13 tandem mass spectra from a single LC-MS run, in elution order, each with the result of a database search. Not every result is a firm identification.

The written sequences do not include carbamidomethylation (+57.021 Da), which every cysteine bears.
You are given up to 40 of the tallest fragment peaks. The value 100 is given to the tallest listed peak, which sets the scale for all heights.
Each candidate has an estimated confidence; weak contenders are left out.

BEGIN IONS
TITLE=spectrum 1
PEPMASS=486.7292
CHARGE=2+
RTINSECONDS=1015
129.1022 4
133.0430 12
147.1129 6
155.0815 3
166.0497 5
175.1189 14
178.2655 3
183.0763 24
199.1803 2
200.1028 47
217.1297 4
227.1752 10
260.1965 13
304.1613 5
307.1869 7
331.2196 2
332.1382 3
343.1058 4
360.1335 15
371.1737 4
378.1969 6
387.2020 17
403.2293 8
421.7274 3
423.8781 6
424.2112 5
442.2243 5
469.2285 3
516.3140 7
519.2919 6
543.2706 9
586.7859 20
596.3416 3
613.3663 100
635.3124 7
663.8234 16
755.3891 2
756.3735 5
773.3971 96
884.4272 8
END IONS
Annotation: no assignments
Match: no peptide assigned

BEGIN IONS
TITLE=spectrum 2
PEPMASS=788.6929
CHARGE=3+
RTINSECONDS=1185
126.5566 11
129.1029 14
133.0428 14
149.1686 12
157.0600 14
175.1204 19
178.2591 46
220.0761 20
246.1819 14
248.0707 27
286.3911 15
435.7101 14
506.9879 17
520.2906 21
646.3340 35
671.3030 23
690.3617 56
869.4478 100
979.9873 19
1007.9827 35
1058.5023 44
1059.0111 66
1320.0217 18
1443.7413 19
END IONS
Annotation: 175.12 y1+ +R, 869.45 y7+, 1007.98 y17++, 1058.50 y18++ +T, 248.07 b2+ +CS, 133.04 a1+, 220.08 a2+, 1059.01 y18++ M+1
Match: CSTGENNLETEKMPPNKEER selected as M+1 (60%)

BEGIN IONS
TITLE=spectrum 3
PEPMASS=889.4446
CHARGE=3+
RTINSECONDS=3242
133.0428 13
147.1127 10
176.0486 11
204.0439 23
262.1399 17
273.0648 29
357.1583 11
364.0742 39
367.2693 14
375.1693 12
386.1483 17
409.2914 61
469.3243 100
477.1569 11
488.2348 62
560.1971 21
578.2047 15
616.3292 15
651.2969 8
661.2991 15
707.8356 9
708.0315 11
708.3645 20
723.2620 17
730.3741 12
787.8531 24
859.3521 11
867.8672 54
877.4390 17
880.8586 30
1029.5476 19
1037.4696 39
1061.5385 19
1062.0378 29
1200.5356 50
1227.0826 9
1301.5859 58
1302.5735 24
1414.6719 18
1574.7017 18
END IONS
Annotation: 1061.54 y20++, 1227.08 y23++ +GCN, 133.04 imm C(cam), 1062.04 y20++ M+1
Match: VLGCNPGPM[Oxidation]TLQGTNTYLVGTGSRR selected as M+1 (55%); or VLGCNP[Oxidation]GPMTLQGTNTYLVGTGSRR selected as M+1 (5%)
The site of the modification is ambiguous.

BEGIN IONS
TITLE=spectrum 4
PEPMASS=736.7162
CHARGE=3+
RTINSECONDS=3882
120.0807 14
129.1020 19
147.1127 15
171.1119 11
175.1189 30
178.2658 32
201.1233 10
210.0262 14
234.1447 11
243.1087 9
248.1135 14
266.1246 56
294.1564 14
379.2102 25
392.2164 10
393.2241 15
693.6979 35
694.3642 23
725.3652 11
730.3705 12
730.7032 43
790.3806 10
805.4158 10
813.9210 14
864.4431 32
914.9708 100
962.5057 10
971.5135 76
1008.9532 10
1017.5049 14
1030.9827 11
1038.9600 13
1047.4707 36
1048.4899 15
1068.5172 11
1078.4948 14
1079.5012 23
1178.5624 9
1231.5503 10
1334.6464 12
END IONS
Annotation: 175.12 y1+ +R, 392.22 y6++, 813.92 y14++, 864.44 y15++ +T, 914.97 y16++ +T, 971.51 y17++ +L, 693.70 y18+++ +H, 266.12 b3+ +GAH, 379.21 b4+ +L, 805.42 y14-NH3++, 962.51 y17-H2O++, 248.11 b3-H2O+, 730.70 precursor-NH3+++, 201.12 internal LS
Match: GAHLTTQEMLSALASHIRDR selected as M+1 (90%)
Mods: none
Elemental formula: C92H155N31O30S
Share of listed intensity explained: 55%
Bond coverage: 7 of 19
Protein match: Large ribosomal subunit protein mL53 (Mrpl53, Q9D1H8)

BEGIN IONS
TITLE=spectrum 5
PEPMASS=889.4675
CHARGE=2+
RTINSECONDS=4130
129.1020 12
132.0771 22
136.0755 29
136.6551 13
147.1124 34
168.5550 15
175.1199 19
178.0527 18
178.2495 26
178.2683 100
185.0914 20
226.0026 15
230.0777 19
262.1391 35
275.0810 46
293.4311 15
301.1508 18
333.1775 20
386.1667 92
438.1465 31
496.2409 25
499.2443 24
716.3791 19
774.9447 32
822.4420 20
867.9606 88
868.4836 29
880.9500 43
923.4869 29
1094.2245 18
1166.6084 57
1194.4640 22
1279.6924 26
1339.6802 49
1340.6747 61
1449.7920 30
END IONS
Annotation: 147.11 y1+ +K, 262.14 y2+ +D, 333.18 y3+ +A, 496.24 y4+ +Y, 822.44 y8+, 923.49 y9+ +T, 1166.61 y11+ +DK, 1279.69 y12+ +L, 1449.79 y14+ +GL, 774.94 y15++ +V, 230.08 b2+ +[Carbamyl]-GE, 386.17 b4+ +VG, 499.24 b5+ +L, 129.10 y1-H2O+, 301.15 a3+, 880.95 precursor-NH3++, 136.08 imm Y
Match: [Carbamyl]-GEVGLLDKTGGVLYADK (80%)

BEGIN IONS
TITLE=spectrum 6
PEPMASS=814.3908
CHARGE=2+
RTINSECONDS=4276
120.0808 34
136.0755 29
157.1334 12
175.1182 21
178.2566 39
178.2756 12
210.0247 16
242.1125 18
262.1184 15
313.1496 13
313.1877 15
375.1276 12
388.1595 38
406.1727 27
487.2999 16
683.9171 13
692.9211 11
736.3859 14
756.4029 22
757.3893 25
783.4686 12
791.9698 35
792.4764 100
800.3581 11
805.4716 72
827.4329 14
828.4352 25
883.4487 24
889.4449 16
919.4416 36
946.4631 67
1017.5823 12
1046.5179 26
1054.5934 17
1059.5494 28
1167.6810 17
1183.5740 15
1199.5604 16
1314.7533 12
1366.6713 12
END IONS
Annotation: 889.44 y7+, 946.46 y8+ +G, 1059.55 y9+ +L, 1366.67 y12+ +SGY, 262.12 b2+ +[Carbamyl]-AF, 406.17 b4+ +SG, 388.16 b4-H2O+, 120.08 imm F, 136.08 imm Y
Match: [Carbamyl]-AFSGYLGPDESKWK (35%)

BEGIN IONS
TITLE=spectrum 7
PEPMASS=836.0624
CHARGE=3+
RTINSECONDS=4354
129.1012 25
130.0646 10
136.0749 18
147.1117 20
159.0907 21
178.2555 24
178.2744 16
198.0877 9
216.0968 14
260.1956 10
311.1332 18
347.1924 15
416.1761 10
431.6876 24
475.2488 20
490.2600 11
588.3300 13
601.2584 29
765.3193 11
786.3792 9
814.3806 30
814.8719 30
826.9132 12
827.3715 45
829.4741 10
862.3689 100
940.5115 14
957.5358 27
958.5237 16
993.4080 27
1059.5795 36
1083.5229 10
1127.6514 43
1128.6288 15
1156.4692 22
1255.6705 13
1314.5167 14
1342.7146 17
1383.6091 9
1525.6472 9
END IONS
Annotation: 147.11 y1+ +K, 490.26 y4+ +TQN, 765.32 y6+ +CD, 862.37 y7+ +P, 431.69 y7++, 993.41 y8+ +M, 1156.47 y9+ +Y, 129.10 y1-H2O+, 136.07 imm Y, 159.09 imm W
Match: LKAGFVGGQFWSAYMPCDTQNK selected as M+1 (90%)
Mods: only the fixed ones
Elemental formula: C113H165N29O32S2
Share of listed intensity explained: 34%
Bond coverage: 6 of 21
Protein match: Dipeptidase 1 (Dpep1, P31428)

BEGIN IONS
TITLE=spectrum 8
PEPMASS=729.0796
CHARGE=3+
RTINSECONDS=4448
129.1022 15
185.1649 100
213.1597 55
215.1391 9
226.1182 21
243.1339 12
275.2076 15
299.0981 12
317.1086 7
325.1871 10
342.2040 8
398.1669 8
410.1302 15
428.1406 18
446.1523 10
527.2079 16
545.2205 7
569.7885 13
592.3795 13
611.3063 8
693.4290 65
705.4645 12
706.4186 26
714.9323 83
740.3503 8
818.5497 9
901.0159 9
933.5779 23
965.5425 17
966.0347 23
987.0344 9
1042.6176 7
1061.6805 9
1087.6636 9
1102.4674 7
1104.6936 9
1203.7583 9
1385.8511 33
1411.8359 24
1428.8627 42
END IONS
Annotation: 275.21 y2+ +KK, 592.38 y5+ +FAV, 705.46 y6+ +I, 818.55 y7+ +I, 933.58 y8+ +D, 1104.69 y9+ +K[Carbamyl], 1203.76 y10+ +V, 1428.86 y12+ +PQ, 714.93 y12++, 987.03 y17++, 213.16 b2+ +VL, 342.20 b3+ +E, 129.10 y1-H2O+, 1087.66 y9-NH3+, 1411.84 y12-NH3+, 706.42 y12-NH3++, 740.35 b7-NH3+, 185.16 a2+, 215.14 internal LE-CO, 226.12 internal PQ, 243.13 internal LE, 299.10 internal DNS-H2O, 317.11 internal DNS, 325.19 internal VPQ, 446.15 internal EDNS
Match: VLEDNSVPQVK[Carbamyl]DIIFAVKK (85%)
Mods: carbamylation on K11
Elemental formula: C99H165N25O30
Mass error: +0.7 ppm
Share of listed intensity explained: 68%
Bond coverage: 10 of 18
Protein match: Pyruvate dehydrogenase E1 component subunit beta, mitochondrial (Pdhb, Q9D051)

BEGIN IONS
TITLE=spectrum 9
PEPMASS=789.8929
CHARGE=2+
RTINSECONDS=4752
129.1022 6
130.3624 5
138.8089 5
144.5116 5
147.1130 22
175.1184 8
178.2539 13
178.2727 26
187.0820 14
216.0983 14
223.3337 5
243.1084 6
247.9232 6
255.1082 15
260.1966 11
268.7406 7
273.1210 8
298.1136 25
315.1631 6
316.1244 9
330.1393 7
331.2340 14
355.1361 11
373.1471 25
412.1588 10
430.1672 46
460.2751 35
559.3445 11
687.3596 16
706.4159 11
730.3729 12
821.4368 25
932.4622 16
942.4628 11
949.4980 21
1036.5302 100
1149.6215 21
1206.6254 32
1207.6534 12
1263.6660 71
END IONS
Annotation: 147.11 y1+ +K, 260.20 y2+ +L, 331.23 y3+ +A, 460.28 y4+ +E, 559.34 y5+ +V, 706.42 y6+ +F, 821.44 y7+ +D, 949.50 y8+ +Q, 1036.53 y9+ +S, 1149.62 y10+ +L, 1206.63 y11+ +G, 1263.67 y12+ +G, 316.12 b3+ +[Carbamyl]-GSQ, 373.15 b4+ +G, 430.17 b5+ +G, 129.10 y1-H2O+, 932.46 y8-NH3+, 687.36 y13-H2O++, 298.11 b3-H2O+, 355.14 b4-H2O+, 412.16 b5-H2O+, 216.10 internal SQ, 243.11 internal QGG, 255.11 internal SQG-H2O, 273.12 internal SQG, 330.14 internal SQGG
Match: [Carbamyl]-GSQGGLSQDFVEALK (85%)
Mods: carbamylation on the N-terminus
Elemental formula: C67H107N19O25
Mass error: +1.7 ppm
Share of listed intensity explained: 81%
Bond coverage: 12 of 14
Protein match: Probable D-lactate dehydrogenase, mitochondrial (Ldhd, Q7TNG8)

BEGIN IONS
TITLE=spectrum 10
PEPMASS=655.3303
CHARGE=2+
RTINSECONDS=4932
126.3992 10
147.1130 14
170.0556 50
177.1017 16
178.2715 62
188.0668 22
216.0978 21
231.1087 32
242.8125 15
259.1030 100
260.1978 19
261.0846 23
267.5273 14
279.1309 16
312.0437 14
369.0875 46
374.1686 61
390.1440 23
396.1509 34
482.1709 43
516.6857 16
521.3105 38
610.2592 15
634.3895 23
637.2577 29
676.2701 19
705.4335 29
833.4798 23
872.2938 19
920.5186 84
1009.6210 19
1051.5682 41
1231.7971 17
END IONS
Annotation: 147.11 y1+ +K, 260.20 y2+ +I, 521.31 y4+ +NF, 634.39 y5+ +L, 705.43 y6+ +A, 833.48 y7+ +Q, 920.52 y8+ +S, 1051.57 y9+ +M, 188.07 b2+ +[Carbamyl]-SG, 259.10 b3+ +A, 390.14 b4+ +M, 676.27 b7+ +SQA, 170.06 b2-H2O+, 231.11 a3+, 216.10 internal SQ
Match: [Carbamyl]-SGAMSQALNFIK (90%)
Mods: carbamylation on the N-terminus
Elemental formula: C56H92N16O18S
Mass error: -2.7 ppm
Share of listed intensity explained: 53%
Bond coverage: 9 of 11
Protein match: Villin-1 (Vil1, Q62468)

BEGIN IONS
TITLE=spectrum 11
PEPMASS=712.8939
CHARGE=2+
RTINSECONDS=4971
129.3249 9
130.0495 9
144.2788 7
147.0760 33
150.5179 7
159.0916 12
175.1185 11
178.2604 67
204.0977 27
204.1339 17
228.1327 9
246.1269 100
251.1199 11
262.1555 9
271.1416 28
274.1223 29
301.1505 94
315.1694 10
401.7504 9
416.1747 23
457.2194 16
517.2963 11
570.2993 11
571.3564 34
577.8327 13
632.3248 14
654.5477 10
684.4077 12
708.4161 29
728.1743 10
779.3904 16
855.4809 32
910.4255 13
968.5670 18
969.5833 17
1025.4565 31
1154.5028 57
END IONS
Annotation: 175.12 y1+ +R, 262.16 y2+ +S, 571.36 y5+ +PIV, 708.42 y6+ +H, 855.48 y7+ +F, 968.57 y8+ +L, 577.83 y9++ +W, 271.14 b2+ +[Carbamyl]-NL, 457.22 b3+ +W, 570.30 b4+ +L, 159.09 imm W
Match: [Carbamyl]-NLWLFHPIVSR (80%)

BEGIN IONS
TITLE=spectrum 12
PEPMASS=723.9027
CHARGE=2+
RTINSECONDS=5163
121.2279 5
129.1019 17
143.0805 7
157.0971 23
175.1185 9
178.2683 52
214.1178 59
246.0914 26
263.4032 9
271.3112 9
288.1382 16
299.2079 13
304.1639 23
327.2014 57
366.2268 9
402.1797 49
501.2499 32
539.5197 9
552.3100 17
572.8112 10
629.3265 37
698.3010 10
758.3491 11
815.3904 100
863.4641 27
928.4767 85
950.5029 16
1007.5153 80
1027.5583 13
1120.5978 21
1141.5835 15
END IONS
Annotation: 175.12 y1+ +R, 552.31 y4+ +LTY, 863.46 y7+ +PVD, 950.50 y8+ +S, 1007.52 y9+ +G, 1120.60 y10+ +I, 143.08 b1+ +[Carbamyl]-V, 214.12 b2+ +A, 327.20 b3+ +L, 299.21 a3+
Match: [Carbamyl]-VALIGSPVDLTYR (85%)
Mods: carbamylation on the N-terminus
Elemental formula: C65H107N17O20
Mass error: +2.1 ppm
Share of listed intensity explained: 35%
Bond coverage: 8 of 12
Protein match: NADH-ubiquinone oxidoreductase 75 kDa subunit, mitochondrial (Ndufs1, Q91VD9)

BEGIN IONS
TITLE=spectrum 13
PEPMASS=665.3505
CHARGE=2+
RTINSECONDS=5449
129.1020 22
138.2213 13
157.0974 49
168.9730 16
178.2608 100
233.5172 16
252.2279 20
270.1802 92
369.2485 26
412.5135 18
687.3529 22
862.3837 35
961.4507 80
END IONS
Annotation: 961.45 y8+, 157.10 b1+ +[Carbamyl]-I, 270.18 b2+ +L, 369.25 b3+ +V, 129.10 a1+
Match: [Carbamyl]-ILVTSFNHMPK (40%)

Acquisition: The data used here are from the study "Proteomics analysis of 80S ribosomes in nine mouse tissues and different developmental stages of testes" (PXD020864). Sample source (organism): Mus musculus. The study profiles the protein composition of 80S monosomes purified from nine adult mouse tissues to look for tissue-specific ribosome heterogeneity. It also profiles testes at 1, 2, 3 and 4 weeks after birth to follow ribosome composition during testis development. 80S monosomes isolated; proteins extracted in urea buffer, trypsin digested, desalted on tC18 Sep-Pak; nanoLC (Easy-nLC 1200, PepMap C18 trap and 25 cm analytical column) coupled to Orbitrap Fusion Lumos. Conditions of this sample: material: kidney; time: adult; extract: 80S ribosome (monosome) proteins. Proteolytic enzyme: trypsin. Mass spectrometer: Orbitrap Fusion Lumos. Fragmentation method: HCD.